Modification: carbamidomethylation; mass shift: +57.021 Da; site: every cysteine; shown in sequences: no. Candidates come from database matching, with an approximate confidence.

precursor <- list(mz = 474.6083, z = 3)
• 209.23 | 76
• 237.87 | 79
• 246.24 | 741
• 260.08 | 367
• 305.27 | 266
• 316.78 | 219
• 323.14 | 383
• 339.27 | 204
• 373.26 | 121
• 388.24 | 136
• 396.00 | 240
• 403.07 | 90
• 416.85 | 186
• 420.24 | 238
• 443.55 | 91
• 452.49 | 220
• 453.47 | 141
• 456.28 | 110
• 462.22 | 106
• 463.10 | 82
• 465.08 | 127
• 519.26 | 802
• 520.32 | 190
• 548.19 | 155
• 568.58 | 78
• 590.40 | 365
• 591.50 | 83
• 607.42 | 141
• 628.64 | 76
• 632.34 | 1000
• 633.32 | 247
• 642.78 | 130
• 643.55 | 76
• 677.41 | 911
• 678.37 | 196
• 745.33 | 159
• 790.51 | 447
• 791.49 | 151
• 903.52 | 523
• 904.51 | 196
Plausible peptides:
- HANPVLLSSDLKK - 99%
Modifications: none | Chemical formula: C63H108N18O19 | Calculated mass: 1420.8038 Da | Backbone bonds with an ion: 9 of 12 | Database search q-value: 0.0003 | Organism: Oryza sativa | Observed mass: 1420.803 Da
Identified fragments: 209.23 [b2]; 260.08 [b5^2+]; 316.78 [b6^2+]; 323.14 [b3]; 339.27 [y6^2+]; 373.26 [b7^2+]; 388.24 [y3]; 396.00 [y7^2+]; 416.85 [b8^2+]; 420.24 [b4]; 452.49 [y8^2+]; 519.26 [b5]; 520.32 [b5 isotope]; 590.40 [y5]; 591.50 [y5 isotope]; 607.42 [y11^2+]; 632.34 [b6]; 633.32 [b6 isotope]; 642.78 [y12^2+]; 677.41 [y6]; 678.37 [y6 isotope]; 745.33 [b7]; 790.51 [y7]; 791.49 [y7 isotope]; 903.52 [y8]; 904.51 [y8 isotope]

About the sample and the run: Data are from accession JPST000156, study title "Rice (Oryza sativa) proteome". Organism: Oryza sativa. Recorded for this sample: material: undifferentiated cultured cells; extract: tryptic digest. The proteins had been digested by trypsin. The spectra were recorded on LTQ Orbitrap. The fragment scans are low resolution (about ±0.5 m/z).